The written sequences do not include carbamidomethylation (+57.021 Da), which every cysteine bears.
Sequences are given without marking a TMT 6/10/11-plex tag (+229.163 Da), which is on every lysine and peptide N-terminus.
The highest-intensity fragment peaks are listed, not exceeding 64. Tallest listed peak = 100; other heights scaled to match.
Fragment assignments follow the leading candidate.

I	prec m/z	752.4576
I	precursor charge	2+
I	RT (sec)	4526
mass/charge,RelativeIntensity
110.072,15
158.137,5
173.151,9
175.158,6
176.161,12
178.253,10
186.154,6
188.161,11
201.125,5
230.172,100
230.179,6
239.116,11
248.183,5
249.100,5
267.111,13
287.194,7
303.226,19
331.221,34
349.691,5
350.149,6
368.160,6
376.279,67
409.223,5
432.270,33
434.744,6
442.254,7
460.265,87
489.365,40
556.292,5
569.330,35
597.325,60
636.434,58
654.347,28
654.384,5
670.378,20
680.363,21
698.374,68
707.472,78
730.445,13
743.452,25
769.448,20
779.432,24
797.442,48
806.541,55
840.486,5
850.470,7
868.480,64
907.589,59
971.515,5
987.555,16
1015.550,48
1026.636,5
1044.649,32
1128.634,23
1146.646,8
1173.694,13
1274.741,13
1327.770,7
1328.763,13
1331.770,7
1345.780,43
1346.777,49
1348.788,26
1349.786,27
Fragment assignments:
m/z 110.07: imm. H
m/z 201.13: internal TV
m/z 230.17: tag ion
m/z 239.12: internal HT
m/z 249.10: internal EH-H2O
m/z 267.11: internal EH
m/z 303.23: a1
m/z 331.22: b1
m/z 349.69: b4^2+
m/z 350.15: internal EHT-H2O
m/z 368.16: internal EHT
m/z 376.28: y1
m/z 409.22: internal HTVA
m/z 432.27: a2
m/z 434.74: b6^2+
m/z 442.25: b2-H2O
m/z 460.27: b2
m/z 489.37: y2
m/z 569.33: a3
m/z 597.33: b3
m/z 636.43: y3
m/z 670.38: a4
m/z 680.36: b4-H2O
m/z 698.37: b4
m/z 707.47: y4
m/z 743.45: parent-H2O^2+
m/z 769.45: a5
m/z 779.43: b5-H2O
m/z 797.44: b5
m/z 806.54: y5
m/z 840.49: a6
m/z 850.47: b6-H2O
m/z 868.48: b6
m/z 907.59: y6
m/z 987.56: a7
m/z 1015.55: b7
m/z 1026.64: y7-H2O
m/z 1044.65: y7
m/z 1128.63: b8
m/z 1173.69: y8
Matches:
- TEHTVAFLK (0.99)
PTMs: only the fixed ones
Molecular formula: C64[13C]8H116N14[15N]2O18
Mass error: +9.6 ppm
Matched intensity: 79%
Cleavages seen: 8 of 8
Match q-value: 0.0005
Precursor neutral mass: 1502.901 Da
Residues whose order the peaks leave open: none

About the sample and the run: Species sampled: Desulfitobacterium hafniense DCB-2. Sample conditions: strain: DCB-2; material: cells; extract: OFF-Gel peptide fraction; fraction: 09. Proteolysis: trypsin. Spectra were acquired by HCD fragmentation; the instrument was Orbitrap Fusion Lumos.